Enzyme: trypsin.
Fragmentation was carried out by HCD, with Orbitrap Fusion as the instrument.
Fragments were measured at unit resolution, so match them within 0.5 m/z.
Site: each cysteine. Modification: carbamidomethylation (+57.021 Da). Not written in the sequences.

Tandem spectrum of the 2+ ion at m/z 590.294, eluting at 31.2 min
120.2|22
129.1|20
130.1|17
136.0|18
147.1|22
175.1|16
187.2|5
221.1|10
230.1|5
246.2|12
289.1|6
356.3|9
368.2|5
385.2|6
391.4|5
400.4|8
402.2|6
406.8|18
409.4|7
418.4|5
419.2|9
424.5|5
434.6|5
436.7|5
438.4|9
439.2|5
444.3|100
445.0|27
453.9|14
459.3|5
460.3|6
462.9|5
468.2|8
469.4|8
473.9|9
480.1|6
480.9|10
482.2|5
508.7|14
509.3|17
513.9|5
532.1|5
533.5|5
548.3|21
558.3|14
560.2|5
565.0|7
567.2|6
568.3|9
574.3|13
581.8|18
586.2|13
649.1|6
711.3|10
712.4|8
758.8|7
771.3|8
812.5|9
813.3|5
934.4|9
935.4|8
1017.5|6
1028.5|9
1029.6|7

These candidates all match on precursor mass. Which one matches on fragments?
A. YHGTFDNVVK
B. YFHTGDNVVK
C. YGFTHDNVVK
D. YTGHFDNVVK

Choice C (YGFTHDNVVK). Matched b and y ions by option: 8 for A, 8 for B, 16 for C and 8 for D.

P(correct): 0.99
Annotation:
120.2  imm(F)
129.1  y(1)-H2O
147.1  y(1)
221.1  b(2)
246.2  y(2)
356.3  y(6)++
368.2  b(3)
406.8  y(7)++
459.3  y(4)
574.3  y(5)
711.3  y(6)
812.5  y(7)
813.3  y(7) M+1
934.4  b(8)